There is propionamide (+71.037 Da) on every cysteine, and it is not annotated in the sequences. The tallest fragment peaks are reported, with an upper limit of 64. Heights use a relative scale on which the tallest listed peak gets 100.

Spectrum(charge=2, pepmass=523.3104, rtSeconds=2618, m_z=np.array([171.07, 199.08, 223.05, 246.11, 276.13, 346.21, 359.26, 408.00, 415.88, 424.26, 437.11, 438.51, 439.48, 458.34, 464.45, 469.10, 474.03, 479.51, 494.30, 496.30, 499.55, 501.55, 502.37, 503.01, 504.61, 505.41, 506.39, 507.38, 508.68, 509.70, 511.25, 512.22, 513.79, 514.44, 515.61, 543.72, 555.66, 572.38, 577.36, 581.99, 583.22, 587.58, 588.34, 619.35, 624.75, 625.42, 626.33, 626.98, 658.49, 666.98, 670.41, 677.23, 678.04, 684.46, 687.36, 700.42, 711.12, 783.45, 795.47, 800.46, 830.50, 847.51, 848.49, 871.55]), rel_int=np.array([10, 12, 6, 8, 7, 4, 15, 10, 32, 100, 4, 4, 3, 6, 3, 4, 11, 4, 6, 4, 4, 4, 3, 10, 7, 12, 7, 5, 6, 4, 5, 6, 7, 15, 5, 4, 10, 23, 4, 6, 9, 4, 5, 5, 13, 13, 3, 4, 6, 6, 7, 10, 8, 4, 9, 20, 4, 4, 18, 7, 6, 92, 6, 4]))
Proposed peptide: VVFQNVLAR, 99%
Molecular formula: C48H80N14O12 | Precursor error: -1.7 ppm | Explained intensity: 55% | Bonds covered: 8 of 8 | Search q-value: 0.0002 | Precursor neutral mass: 1044.606 Da | Order taken from the database: none
Marked peaks: y(7)²⁺ at 424.26; y(7) at 847.51; y(5) at 572.38; y(6) at 700.42; precursor-H2O²⁺ at 514.44; y(3) at 359.26; b(2) at 199.08; y(8)²⁺ at 474.03; a(2) at 171.07; b(6) at 687.36; y(2) at 246.11; b(7) at 800.46; b(6)-NH3 at 670.41; y(7) 13C at 848.49; y(4) at 458.34; y(7)-NH3 at 830.50; b(5) at 588.34; b(8) at 871.55; b(7)-NH3 at 783.45; b(3) at 346.21

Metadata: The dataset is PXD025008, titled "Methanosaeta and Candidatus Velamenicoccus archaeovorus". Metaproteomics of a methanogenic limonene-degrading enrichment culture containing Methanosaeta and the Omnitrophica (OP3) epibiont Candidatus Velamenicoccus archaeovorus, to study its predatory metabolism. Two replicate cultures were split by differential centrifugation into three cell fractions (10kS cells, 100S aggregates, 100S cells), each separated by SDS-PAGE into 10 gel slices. Experimental condition: run type: fraction series; organism: Methanosaeta and Candidatus Velamenicoccus archaeovorus (enrichment culture); material: cells; medium: methanogenic medium with limonene as carbon source; extract: 10 000 S pellet (10kS cells); fraction: gel slice 02. The digest was prepared with trypsin. Spectra were acquired by CID fragmentation; the instrument was LTQ Orbitrap Velos. Expect fragment mass errors of up to 0.5 m/z.